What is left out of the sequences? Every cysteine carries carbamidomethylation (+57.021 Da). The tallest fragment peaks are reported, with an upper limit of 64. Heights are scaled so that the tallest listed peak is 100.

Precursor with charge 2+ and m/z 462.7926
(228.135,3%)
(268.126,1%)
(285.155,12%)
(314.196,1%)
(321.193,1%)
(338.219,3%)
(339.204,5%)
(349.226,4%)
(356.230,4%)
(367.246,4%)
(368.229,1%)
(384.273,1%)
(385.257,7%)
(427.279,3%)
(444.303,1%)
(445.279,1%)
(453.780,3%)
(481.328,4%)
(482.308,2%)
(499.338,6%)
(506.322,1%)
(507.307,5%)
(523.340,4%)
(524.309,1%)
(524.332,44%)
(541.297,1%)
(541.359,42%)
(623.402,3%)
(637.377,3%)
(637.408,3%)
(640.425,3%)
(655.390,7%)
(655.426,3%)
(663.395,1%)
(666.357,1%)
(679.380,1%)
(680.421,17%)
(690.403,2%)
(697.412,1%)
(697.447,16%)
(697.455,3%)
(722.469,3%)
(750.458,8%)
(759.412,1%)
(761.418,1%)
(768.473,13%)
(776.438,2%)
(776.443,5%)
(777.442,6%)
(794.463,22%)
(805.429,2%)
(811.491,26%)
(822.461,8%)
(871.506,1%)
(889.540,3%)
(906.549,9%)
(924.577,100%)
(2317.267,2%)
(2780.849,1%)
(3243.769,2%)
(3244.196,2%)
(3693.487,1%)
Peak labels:
b2: 228.135
b3-NH3: 268.126
b3: 285.155
y2-NH3: 314.196
y6++: 349.226
int. PLR: 367.246
y3-NH3: 427.279
y3: 444.303
p-H2O++: 453.780
y4-NH3: 524.332
y4: 541.359
y5-NH3: 623.402
y5: 640.425
y6-NH3: 680.421
y6: 697.447
a7: 722.469
b7: 750.458
y7-NH3: 794.463
y7: 811.491
p: 924.577
Match: LNGVPLRR
Chance of being right: 0.99
Formula: C40H73N15O10 | Calculated mass: 923.5665 Da | Precursor mass error: +4.5 ppm | Observed mass: 923.571 Da | Residues the ladder does not order: L6-R7

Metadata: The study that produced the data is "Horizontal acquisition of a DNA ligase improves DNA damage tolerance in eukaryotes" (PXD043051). The specimen is from Adineta vaga. The sample: material: whole animal soluble protein extract. The protein sample was treated with trypsin for digestion. Instrument = timsTOF Pro.